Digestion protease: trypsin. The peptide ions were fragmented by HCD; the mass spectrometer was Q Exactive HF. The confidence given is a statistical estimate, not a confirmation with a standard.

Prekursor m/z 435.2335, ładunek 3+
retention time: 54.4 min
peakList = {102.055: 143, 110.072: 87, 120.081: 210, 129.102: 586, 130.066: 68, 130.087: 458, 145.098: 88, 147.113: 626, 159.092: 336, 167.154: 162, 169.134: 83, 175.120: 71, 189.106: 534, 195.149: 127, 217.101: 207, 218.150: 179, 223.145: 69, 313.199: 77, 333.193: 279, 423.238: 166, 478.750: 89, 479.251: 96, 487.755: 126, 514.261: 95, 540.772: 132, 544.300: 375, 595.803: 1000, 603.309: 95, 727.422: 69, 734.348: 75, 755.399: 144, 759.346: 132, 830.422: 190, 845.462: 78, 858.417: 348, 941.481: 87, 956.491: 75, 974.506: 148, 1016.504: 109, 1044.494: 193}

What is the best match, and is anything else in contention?
#1 ICLEQREVWK | near certain, 99%

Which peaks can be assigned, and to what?
147.11 is y1 | 333.19 is y2 | 845.46 is y6 | 423.24 is y6^2 | 974.51 is y7 | 487.76 is y7^2 | 544.30 is y8^2 | 595.80 is y9^2 | 217.10 is b2 | 129.10 is y1-H2O | 130.09 is y1-NH3 | 956.49 is y7-H2O | 478.75 is y7-H2O^2 | 479.25 is y7-NH3^2 | 189.11 is a2 | 102.06 is imm(E) | 159.09 is imm(W)

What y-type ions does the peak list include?
y1, y2, y6, y7, y8 and y9.